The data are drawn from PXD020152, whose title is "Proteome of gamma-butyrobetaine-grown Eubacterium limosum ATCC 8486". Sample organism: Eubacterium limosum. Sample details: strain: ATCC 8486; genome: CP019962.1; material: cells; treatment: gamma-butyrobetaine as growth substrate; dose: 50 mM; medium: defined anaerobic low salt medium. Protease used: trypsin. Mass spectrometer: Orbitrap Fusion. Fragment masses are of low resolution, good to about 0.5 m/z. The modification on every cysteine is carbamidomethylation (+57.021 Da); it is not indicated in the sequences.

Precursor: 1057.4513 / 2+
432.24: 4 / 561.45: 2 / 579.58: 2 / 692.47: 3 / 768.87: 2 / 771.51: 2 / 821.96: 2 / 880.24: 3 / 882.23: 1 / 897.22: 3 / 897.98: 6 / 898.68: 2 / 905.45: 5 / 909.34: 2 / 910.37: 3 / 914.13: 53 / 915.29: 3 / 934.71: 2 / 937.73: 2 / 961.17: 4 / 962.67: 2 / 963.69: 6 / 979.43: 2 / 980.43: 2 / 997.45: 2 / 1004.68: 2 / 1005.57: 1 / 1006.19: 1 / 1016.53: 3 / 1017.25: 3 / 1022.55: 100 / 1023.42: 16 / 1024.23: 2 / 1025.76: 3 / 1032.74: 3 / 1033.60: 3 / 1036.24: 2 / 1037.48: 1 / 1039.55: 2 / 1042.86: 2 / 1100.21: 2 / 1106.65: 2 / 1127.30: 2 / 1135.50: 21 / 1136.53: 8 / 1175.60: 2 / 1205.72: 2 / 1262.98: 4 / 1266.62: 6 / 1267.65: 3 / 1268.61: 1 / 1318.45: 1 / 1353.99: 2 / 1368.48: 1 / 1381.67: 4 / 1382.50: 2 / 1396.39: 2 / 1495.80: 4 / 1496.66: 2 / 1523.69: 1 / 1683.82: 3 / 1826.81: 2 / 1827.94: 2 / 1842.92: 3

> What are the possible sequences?
GMVPSFNDMPEGCLFCPR [99%]

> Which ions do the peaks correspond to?
mz,ion
432.24,y3
561.45,y4-18
692.47,y5
914.13,y15^2
962.67,b9-17
963.69,y16^2
979.43,b9
1135.50,y9
1136.53,y9 isotope
1266.62,y10
1267.65,y10 isotope
1381.67,y11
1382.50,y11 isotope
1495.80,y12
1496.66,y12 isotope
1842.92,b16

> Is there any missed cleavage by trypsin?
None were missed.

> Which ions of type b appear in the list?
b9 and b16.